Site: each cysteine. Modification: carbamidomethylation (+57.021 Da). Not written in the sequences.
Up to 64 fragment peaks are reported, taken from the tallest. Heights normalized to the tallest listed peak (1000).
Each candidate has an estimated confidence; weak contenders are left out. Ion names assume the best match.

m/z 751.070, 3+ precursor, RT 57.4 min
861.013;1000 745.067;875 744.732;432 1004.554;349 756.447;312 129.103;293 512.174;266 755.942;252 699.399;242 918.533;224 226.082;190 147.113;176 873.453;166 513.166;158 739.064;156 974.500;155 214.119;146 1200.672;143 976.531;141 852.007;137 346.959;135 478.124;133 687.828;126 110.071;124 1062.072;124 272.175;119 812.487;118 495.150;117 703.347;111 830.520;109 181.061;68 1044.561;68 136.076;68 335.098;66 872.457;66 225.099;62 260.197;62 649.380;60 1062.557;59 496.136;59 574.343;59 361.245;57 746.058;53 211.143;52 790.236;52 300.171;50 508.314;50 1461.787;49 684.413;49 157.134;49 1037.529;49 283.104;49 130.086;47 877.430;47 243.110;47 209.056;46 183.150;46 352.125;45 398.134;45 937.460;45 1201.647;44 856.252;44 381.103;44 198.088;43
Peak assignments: 147.113 is y1 +K; 260.197 is y2 +L; 361.245 is y3 +T; 508.314 is y4 +F; 830.520 is y7 +PPK; 699.399 is y11^2; 755.942 is y12^2 +L; 812.487 is y13^2 +L; 861.013 is y14^2 +P; 918.533 is y15^2 +D; 1004.554 is y17^2 +GD; 243.110 is b2 +QN; 129.103 is y1-18; 130.086 is y1-17; 852.007 is y14-18^2; 225.099 is b2-18; 226.082 is b2-17; 283.104 is b3-17; 398.134 is b4-17; 512.174 is b5-18; 513.166 is b5-17; 744.732 is prec-18^3; 745.067 is prec-17^3; 183.150 is int(PL-28); 211.143 is int(PL); 684.413 is int(PPKFTL); 136.076 is imm. Y; 756.447 is y12^2 13C
Potential peptides: {"QNGDDPLLTYRFPPKFTLK isolated at M+1": 0.90}
Molecular formula: C105H160N26O29; Matched intensity: 65%; Backbone bonds with an ion: 11 of 18; Precursor neutral mass: 2250.188 Da (M+1 peak); Order taken from the database: Q1-N2, G3-D4, T9-F12, P13-K15

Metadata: This sample is of Homo sapiens origin. The peptides come from proteins digested with trypsin. Fragmentation | HCD.